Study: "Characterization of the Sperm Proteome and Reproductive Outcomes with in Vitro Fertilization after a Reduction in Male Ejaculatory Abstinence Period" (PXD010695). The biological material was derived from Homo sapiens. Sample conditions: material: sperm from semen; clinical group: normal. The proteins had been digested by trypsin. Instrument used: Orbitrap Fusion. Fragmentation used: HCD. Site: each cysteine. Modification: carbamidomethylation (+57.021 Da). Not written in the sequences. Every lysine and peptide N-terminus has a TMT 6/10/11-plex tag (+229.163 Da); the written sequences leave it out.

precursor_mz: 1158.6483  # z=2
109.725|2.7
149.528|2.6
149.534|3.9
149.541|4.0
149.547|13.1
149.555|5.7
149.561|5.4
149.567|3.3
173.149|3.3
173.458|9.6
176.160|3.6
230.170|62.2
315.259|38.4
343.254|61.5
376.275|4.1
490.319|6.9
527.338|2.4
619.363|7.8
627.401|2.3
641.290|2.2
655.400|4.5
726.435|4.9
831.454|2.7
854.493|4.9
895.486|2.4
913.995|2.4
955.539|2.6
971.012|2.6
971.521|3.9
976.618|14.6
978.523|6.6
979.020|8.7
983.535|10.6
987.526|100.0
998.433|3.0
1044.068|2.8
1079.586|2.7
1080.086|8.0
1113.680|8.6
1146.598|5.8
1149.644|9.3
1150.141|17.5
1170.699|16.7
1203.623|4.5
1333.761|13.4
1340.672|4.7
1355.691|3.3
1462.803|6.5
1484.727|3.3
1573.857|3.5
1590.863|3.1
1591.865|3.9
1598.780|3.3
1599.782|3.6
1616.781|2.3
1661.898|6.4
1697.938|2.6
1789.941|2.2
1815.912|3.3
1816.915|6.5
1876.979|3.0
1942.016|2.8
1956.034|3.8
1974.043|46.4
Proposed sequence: IPSQAQEYGHKENK
Probability correct: 99%
Chemical formula: C94[13C]12H169N24[15N]3O30
Error: -0.9 ppm
Bond coverage: 13 of 13
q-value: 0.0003
Protein: Semenogelin-2 (SEMG2, Q02383)
Residues: 392-405
Residues the ladder does not order: none
Explained peaks:
109.725|2.7 (?)
149.528|2.6 (?)
149.534|3.9 (?)
149.541|4.0 (?)
149.547|13.1 (?)
149.555|5.7 (?)
149.561|5.4 (?)
149.567|3.3 (?)
173.149|3.3 (?)
173.458|9.6 (?)
176.160|3.6 (?)
230.170|62.2 (tag ion)
315.259|38.4 (a1)
343.254|61.5 (b1)
376.275|4.1 (y1)
490.319|6.9 (y2)
527.338|2.4 (b3)
619.363|7.8 (y3)
627.401|2.3 (a4)
641.290|2.2 (internal-PSQAQE)
655.400|4.5 (b4)
726.435|4.9 (b5)
831.454|2.7 (y10 2+)
854.493|4.9 (b6)
895.486|2.4 (y11 2+)
913.995|2.4 (b12 2+)
955.539|2.6 (a7)
971.012|2.6 (b13 2+)
971.521|3.9 (b13 2+ iso1)
976.618|14.6 (y4)
978.523|6.6 (y13-H2O 2+)
979.020|8.7 (y13-NH3 2+)
983.535|10.6 (b7)
987.526|100.0 (y13 2+)
998.433|3.0 (?)
1044.068|2.8 (?)
1079.586|2.7 (?)
1080.086|8.0 (?)
1113.680|8.6 (y5)
1146.598|5.8 (b8)
1149.644|9.3 (precursor-H2O 2+)
1150.141|17.5 (precursor-NH3 2+)
1170.699|16.7 (y6)
1203.623|4.5 (b9)
1333.761|13.4 (y7)
1340.672|4.7 (b10)
1355.691|3.3 (?)
1462.803|6.5 (y8)
1484.727|3.3 (?)
1573.857|3.5 (?)
1590.863|3.1 (y9)
1591.865|3.9 (y9 iso1)
1598.780|3.3 (?)
1599.782|3.6 (?)
1616.781|2.3 (?)
1661.898|6.4 (y10)
1697.938|2.6 (b11)
1789.941|2.2 (?)
1815.912|3.3 (?)
1816.915|6.5 (?)
1876.979|3.0 (y12)
1942.016|2.8 (?)
1956.034|3.8 (y13-H2O)
1974.043|46.4 (y13)